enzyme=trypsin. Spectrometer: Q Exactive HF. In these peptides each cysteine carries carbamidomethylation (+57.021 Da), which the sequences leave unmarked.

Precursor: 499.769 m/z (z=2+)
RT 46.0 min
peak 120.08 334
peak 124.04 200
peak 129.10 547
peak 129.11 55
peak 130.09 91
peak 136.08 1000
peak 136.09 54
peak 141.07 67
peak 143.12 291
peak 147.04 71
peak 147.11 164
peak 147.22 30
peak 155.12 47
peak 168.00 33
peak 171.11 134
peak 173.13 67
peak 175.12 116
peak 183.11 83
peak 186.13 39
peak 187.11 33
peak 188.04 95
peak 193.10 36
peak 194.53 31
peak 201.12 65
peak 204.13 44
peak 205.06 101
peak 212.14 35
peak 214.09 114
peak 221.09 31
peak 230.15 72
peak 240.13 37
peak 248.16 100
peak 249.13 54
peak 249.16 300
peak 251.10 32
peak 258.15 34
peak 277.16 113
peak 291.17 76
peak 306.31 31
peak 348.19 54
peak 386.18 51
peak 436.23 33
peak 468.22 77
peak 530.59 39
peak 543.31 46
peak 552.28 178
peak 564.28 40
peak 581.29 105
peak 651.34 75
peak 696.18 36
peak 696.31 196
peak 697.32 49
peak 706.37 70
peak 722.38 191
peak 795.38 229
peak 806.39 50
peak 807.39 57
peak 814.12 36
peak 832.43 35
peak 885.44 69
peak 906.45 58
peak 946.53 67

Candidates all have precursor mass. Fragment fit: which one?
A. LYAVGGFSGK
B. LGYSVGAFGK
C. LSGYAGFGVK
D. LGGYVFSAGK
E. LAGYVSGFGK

LYAVGGFSGK, listed as A. Totals of matched b and y ions: 9 for A, 5 for B, 4 for C, 4 for D and 3 for E.

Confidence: 0.99
Labelled peaks:
147.11  y1 +K
204.13  y2 +G
291.17  y3 +S
552.28  y6 +GGF
651.34  y7 +V
722.38  y8 +A
885.44  y9 +Y
277.16  b2 +LY
348.19  b3 +A
129.10  y1-H2O
130.09  y1-NH3
187.11  y2-NH3
249.16  a2
143.12  internal-AV-CO
171.11  internal-AV
120.08  imm F
136.08  imm Y